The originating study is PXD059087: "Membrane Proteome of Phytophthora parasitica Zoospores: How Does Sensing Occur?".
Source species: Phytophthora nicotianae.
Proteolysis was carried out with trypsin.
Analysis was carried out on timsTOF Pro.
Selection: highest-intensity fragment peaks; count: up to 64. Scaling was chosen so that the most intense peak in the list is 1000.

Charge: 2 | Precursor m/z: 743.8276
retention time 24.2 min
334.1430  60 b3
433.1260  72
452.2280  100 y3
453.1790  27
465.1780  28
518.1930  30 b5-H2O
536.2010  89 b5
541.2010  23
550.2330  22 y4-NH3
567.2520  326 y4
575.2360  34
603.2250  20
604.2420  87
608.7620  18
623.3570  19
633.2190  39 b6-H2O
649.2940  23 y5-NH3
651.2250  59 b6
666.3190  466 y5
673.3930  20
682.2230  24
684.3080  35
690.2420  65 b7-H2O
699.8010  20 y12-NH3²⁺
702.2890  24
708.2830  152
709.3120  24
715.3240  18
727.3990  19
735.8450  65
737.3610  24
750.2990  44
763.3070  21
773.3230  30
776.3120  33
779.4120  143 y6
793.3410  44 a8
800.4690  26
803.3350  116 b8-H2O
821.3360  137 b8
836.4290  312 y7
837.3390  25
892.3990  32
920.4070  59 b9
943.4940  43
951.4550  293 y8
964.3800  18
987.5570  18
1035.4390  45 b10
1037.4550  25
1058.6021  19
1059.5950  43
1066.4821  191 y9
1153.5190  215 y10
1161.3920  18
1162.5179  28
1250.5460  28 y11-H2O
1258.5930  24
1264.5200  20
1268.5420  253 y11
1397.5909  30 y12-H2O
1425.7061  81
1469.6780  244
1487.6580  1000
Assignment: AFDSDDGLVDYNR (99%)
PTMs: none | Chemical formula: C63H91N17O25 | Matched intensity: 56% | Cleavages seen: 9 of 12 | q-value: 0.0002